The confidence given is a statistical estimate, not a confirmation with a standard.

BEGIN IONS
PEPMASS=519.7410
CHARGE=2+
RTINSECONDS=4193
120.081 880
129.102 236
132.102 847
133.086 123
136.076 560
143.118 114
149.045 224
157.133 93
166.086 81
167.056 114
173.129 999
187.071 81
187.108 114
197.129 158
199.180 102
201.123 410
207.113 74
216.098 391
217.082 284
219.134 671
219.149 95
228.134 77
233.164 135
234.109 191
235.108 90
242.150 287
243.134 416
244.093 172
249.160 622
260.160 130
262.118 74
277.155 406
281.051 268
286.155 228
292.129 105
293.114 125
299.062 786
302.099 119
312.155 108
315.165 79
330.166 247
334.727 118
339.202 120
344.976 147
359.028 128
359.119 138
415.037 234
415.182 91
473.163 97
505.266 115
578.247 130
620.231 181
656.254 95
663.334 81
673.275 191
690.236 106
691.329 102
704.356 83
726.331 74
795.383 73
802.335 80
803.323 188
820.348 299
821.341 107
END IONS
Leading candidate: SLNEDNFSL
P(correct): 98%
Monoisotopic mass: 1037.4666 Da; Precursor mass error: +0.9 ppm; Explained intensity: 36%; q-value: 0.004; Protein match: WD repeat-containing protein 72 (WDR72, Q3MJ13); Taxon: Homo sapiens; Observed mass: 1037.467 Da; Order taken from the database: S1-L2, E4-N6
Peak assignments: Imm-F = 120.08; y(1) = 132.10; a(2) = 173.13; b(2) = 201.12; y(2) = 219.13; b(3) = 315.17; internal-NED = 359.12; internal-NEDN = 473.16; y(5)-NH3 = 578.25; b(6)-NH3 = 656.25; b(6) = 673.28; b(7)-H2O = 802.34; b(7)-NH3 = 803.32; b(7) = 820.35

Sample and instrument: The sample was sourced from Homo sapiens. The sample: extract: HLA-I bound peptides (immunoprecipitation). Was there a digestion step? No, the peptides were measured without protease treatment. For these measurements the instrument was Orbitrap Fusion Lumos and fragmentation was done by HCD.